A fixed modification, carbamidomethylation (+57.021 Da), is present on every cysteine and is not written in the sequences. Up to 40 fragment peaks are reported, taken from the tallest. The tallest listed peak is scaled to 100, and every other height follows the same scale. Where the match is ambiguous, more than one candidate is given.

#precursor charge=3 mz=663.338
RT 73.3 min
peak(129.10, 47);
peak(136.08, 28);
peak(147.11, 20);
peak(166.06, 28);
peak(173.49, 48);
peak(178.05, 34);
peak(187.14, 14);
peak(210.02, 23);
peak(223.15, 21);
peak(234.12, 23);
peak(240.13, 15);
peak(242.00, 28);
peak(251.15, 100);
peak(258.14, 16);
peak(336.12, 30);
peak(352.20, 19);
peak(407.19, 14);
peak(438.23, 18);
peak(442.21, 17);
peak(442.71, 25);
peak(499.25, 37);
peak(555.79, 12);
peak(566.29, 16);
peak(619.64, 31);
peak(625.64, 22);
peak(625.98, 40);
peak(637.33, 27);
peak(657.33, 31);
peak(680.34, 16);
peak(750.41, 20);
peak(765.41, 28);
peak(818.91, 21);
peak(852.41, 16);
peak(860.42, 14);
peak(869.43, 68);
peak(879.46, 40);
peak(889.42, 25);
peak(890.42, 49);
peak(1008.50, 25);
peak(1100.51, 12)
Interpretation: LHTLEEEKEELAQYQK - 0.99
Chemical formula: C87H138N22O31
Matched intensity: 54%
Bonds covered: 11 of 15
Source protein: Structural maintenance of chromosomes protein 3 (Smc3, Q9CW03)
Position in protein: 200-215
Organism: Mus musculus
Order not shown by the fragments: L4-E7, Y14-Q15
Fragment annotation: 129.10 y1-H2O, 136.08 immonium Y, 147.11 y1, 223.15 a2, 251.15 b2, 258.14 y2-NH3, 352.20 b3, 438.23 y3, 566.29 y4, 625.64 y15^3, 625.98 y15^3 isotope, 637.33 y5, 657.33 prec-H2O^3, 750.41 y6, 818.91 y13^2, 852.41 b7, 860.42 y14-H2O^2, 869.43 y14^2, 879.46 y7, 1008.50 y8

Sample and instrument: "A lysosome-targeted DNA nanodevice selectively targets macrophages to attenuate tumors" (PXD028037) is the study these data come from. Sample species: Mus musculus. The enzyme used for digestion was trypsin. Spectra were acquired by HCD fragmentation; the instrument was Orbitrap Fusion Lumos.